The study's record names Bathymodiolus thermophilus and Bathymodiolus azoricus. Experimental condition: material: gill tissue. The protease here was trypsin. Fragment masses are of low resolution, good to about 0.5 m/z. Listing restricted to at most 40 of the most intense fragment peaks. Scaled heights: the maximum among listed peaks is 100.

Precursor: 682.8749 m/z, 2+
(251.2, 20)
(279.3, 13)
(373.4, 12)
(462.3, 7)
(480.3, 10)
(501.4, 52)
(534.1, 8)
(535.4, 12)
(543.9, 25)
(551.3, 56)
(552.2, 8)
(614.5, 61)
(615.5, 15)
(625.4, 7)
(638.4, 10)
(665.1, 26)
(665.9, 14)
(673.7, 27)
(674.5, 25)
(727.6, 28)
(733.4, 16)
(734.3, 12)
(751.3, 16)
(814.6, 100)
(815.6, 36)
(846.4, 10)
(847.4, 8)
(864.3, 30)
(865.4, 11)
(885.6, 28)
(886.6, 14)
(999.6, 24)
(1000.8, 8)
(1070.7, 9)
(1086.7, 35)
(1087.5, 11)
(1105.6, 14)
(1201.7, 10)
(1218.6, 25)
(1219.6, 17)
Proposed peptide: DYSNASIIQIIK, confident
Modified residues: none; Elemental formula: C61H101N15O20; Mass error: +0.4 ppm; Explained intensity: 86%; Cleavages seen: 11 of 11; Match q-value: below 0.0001; Measured neutral mass: 1363.735 Da; Order not shown by the fragments: none
Peak labels:
mz,ion
251.2,a2
279.3,b2
373.4,y3
462.3,b4-H2O
480.3,b4
501.4,y4
543.9,y10 2+
551.3,b5
552.2,b5 isotope
614.5,y5
615.5,y5 isotope
625.4,y11 2+
638.4,b6
673.7,p-H2O 2+
727.6,y6
733.4,b7-H2O
751.3,b7
814.6,y7
815.6,y7 isotope
846.4,b8-H2O
864.3,b8
865.4,b8 isotope
885.6,y8
886.6,y8 isotope
999.6,y9
1000.8,y9 isotope
1086.7,y10
1105.6,b10
1201.7,b11-NH3
1218.6,b11
1219.6,b11 isotope